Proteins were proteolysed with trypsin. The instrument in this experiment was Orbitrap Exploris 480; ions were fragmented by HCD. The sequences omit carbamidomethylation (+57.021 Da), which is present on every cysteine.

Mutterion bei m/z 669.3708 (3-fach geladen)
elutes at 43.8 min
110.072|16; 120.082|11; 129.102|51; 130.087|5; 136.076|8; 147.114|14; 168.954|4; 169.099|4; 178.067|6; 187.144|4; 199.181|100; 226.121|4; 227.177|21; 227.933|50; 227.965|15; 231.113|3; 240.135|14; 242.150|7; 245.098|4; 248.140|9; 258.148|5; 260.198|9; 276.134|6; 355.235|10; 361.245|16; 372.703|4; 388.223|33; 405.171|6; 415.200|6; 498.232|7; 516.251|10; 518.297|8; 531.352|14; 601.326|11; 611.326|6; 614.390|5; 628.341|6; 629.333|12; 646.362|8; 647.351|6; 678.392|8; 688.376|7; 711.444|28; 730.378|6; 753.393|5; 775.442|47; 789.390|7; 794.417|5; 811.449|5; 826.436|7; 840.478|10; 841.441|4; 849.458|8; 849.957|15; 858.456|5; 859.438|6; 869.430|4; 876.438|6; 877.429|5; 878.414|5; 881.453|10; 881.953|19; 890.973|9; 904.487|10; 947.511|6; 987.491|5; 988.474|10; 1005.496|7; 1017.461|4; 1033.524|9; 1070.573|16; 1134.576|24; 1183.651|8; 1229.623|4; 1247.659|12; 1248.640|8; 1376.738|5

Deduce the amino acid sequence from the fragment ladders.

A neutral mass of 2005.091 Da follows from the precursor at m/z 669.3708 with charge 3+.

y series | from C-terminus | start H2O + H+ (19.018):
y1 147.114: +128.096 = K
y2 260.198: +113.084 = L/I
y3 361.245: +101.047 = T
y5 531.352: +170.107 = tentatively A + V, or G + L/I, order unknown
y6 678.392: +147.040 = M(+15.99)
y7 775.442: +97.050 = P
y8 904.487: +129.045 = E
y9 1033.524: +129.037 = E
y10 1134.576: +101.052 = T
y11 1247.659: +113.083 = L/I
The last y ion falls 758.44 short of MH+, which corresponds to a gap that this step does not resolve

b-ion ladder, read starting at the N-terminus, from a single proton (1.007):
b2 227.177: +226.170 = maybe L/I + L/I
b3 355.235: +128.058 = Q

Between the cleavages of b 355.235 and y 1247.659, by the precursor mass: 404.21 = a gap that this step does not resolve

What the steps support is {226.170}Q{404.21}LTEEPM(+15.99){170.107}TLK; they leave the rest open. Each L may be isoleucine.

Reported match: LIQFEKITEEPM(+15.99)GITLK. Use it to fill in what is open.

LI accounts for the 226.170 gap (calc. 226.168).
FEK accounts for the 404.21 gap (calc. 404.206).
GI accounts for the 170.107 gap (calc. 170.106).
Calculated mass 2005.081 Da; observed 2005.091 Da.

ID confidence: 99%
Annotated peaks:
m/z 120.082: imm(F)
m/z 129.102: y1-H2O+
m/z 130.087: y1-NH3+
m/z 147.114: y1+
m/z 199.181: a2+
m/z 227.177: b2+
m/z 242.150: int IQ
m/z 245.098: int PM(+15.99)
m/z 248.140: int QF-CO
m/z 260.198: y2+
m/z 276.134: int QF
m/z 355.235: b3+
m/z 361.245: y3+
m/z 388.223: y7++
m/z 415.200: int PM(+15.99)GI
m/z 516.251: int PM(+15.99)GIT
m/z 518.297: int FEKI
m/z 531.352: y5+
m/z 614.390: y6-CH4SO+
m/z 629.333: int PM(+15.99)GITL
m/z 678.392: y6+
m/z 688.376: y12++
m/z 711.444: y7-CH4SO+
m/z 775.442: y7+
m/z 826.436: y14++
m/z 881.453: y15-H2O++
m/z 881.953: y15-NH3++
m/z 904.487: y8+
m/z 1033.524: y9+
m/z 1070.573: y10-CH4SO+
m/z 1134.576: y10+
m/z 1247.659: y11+